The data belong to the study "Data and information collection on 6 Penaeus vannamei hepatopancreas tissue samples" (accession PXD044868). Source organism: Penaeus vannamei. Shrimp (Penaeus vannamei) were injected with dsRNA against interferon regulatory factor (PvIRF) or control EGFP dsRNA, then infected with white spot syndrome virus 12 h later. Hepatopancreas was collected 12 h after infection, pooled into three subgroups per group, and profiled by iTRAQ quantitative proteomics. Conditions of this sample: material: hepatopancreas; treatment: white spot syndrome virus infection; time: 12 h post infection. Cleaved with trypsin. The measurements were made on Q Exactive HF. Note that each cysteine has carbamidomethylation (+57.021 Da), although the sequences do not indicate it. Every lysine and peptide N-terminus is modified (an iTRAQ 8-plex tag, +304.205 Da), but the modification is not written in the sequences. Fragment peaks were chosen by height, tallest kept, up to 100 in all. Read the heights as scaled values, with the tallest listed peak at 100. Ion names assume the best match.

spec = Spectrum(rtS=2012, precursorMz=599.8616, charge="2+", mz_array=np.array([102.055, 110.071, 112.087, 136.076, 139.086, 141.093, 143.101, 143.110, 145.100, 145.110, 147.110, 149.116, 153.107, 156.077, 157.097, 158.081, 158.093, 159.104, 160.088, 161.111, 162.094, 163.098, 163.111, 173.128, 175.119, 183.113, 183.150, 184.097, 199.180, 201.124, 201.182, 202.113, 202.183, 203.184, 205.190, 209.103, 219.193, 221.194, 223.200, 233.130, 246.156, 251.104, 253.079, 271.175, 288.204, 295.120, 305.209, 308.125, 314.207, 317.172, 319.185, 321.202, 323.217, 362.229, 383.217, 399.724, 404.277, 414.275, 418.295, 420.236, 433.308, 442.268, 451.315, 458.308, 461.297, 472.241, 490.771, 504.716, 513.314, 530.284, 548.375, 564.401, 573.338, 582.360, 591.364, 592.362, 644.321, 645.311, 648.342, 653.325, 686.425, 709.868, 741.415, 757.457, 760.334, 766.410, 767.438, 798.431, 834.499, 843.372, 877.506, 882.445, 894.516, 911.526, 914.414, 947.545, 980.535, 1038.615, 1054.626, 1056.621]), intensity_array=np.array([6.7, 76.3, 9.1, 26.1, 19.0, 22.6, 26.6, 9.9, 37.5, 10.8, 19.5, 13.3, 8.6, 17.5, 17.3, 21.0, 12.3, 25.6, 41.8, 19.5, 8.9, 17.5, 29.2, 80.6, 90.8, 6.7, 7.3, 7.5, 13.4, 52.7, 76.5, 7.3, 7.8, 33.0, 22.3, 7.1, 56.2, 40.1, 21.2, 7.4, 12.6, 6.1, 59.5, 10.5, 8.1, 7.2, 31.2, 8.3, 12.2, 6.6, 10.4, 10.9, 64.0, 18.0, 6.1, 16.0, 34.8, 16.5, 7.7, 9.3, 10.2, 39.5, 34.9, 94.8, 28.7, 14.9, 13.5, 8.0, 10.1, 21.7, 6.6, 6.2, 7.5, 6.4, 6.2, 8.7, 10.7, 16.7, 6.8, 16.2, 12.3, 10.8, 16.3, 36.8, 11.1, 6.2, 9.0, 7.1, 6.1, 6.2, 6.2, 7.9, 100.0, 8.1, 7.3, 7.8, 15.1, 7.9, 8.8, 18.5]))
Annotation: immonium H (110.071) | immonium R-NH3 (112.087) | y1-NH3 (158.093) | y1 (175.119) | y2-NH3 (271.175) | y2 (288.204) | b5 2+ (399.724) | a1 (414.275) | b1 (442.268) | y4 (458.308) | b2 (513.314) | y5 (573.338) | y6 (686.425) | b4 (741.415) | y7 (757.457) | b5 (798.431) | b6 (911.526)
Top hit: HALDGLIR - 99%
Chemical formula: C46[13C]7H91N16[15N]O14
Theoretical neutral mass: 1197.7137 Da
Mass error: -4.2 ppm
Intensity explained: 23%
Backbone bonds with an ion: 7 of 7
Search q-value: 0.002
Protein match: Mitochondrial dicarboxylate carrier (C7M84_002859, A0A3R7MCT2)
Taxon: Penaeus vannamei